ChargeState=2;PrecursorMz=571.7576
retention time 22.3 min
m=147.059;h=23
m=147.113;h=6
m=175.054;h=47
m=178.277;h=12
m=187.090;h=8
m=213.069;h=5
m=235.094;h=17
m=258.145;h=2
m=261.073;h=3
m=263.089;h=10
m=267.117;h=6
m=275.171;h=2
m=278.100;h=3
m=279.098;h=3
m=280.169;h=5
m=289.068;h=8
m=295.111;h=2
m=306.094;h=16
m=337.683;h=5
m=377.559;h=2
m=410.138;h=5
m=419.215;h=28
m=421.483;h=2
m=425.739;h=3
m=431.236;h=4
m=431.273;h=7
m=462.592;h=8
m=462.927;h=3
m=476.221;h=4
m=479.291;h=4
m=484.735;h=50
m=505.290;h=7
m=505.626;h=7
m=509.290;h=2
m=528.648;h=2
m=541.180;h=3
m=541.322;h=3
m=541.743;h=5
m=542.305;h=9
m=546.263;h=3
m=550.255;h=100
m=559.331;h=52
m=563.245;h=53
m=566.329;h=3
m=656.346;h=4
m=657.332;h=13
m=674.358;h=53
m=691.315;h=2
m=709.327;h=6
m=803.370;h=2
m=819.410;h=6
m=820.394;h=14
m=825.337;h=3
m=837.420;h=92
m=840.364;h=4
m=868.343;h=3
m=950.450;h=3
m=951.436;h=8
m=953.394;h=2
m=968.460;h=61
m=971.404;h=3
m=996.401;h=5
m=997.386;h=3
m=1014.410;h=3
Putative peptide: (carb)-MMYDQRQK
Conf.: probable, 90%
Precursor error: -0.2 ppm
Share of listed intensity explained: 70%
Cleavages seen: 7 of 7
Order not shown by the fragments: none
Ions assigned:
y6	837.420
y7	968.460
p-NH3++	563.245
y5	674.358
y4	559.331
y7++	484.735
b1	175.054
y6++	419.215
a1	147.059
b2	306.094
y6-NH3	820.394
y5-NH3	657.332
y4-NH3	542.305
y7-NH3	951.436
y3	431.273
y6-H2O	819.410
int MY-CO	267.117
y1	147.113
int MYD	410.138
y4++	280.169
y5++	337.683
b7	996.401
y5-H2O	656.346
y7-NH3++	476.221
b6	868.343
y4-H2O	541.322
y7-H2O	950.450
int YD	279.098
a2	278.100
y2-NH3	258.145
int MY	295.111
y2	275.171

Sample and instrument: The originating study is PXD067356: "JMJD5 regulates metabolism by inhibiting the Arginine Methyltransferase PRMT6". Organisms in this study: Homo sapiens and Mus musculus. Digestion was done with trypsin. Fragmentation by HCD; spectra measured on Orbitrap Fusion Lumos.